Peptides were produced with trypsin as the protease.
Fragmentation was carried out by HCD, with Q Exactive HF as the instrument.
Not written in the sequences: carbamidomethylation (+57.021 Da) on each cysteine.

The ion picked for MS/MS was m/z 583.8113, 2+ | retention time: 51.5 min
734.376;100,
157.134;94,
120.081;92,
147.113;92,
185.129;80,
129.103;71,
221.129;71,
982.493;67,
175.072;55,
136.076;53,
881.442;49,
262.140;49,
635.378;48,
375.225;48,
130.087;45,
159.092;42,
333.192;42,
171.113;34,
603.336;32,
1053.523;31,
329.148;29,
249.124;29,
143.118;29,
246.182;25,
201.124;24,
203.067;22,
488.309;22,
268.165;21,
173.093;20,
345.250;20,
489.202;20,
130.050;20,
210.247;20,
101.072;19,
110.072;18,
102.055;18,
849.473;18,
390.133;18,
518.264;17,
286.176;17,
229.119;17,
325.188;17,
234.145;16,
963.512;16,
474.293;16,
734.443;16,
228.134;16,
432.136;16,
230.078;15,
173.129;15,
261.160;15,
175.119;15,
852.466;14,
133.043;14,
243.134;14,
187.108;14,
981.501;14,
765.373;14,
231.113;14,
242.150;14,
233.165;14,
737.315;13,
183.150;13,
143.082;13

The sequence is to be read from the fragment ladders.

The precursor's neutral mass is 1165.608 Da, given m/z 583.8113 and charge 2+.

From the C-terminus, the y series, with water plus one proton (19.018) as its origin:
y1 147.113: +128.095 = K
y2 246.182: +99.069 = V
y3 345.250: +99.068 = V
y4 474.293: +129.043 = E
y5 603.336: +129.043 = E
y6 734.376: +131.040 = M
y7 881.442: +147.066 = F
y8 982.493: +101.051 = T
y9 1053.523: +71.030 = A
Spacing between the final y ion and MH+: 113.09 = L/I

b-ion ladder, read starting at the N-terminus, from a single proton (1.007):
b2 185.129: +184.122 = possibly A + L/I
b3 286.176: +101.047 = T

The spectrum matches LATFMEEVVK, whose calculated mass is 1165.605 Da. The ladders do not distinguish L from I.

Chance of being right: 99%
Explained peaks:
734.38  y6+
157.13  a2+
120.08  imm F
147.11  y1+
185.13  b2+
129.10  y1-H2O+
221.13  TF-CO internal
982.49  y8+
881.44  y7+
130.09  y1-NH3+
603.34  y5+
1053.52  y9+
249.12  TF internal
246.18  y2+
201.12  EV-CO internal
268.17  b3-H2O+
173.09  AT internal
345.25  y3+
489.20  MEEV internal
102.06  imm E
390.13  MEE internal
518.26  y9-H2O++
286.18  b3+
229.12  EV internal
474.29  y4+
231.11  TF-H2O internal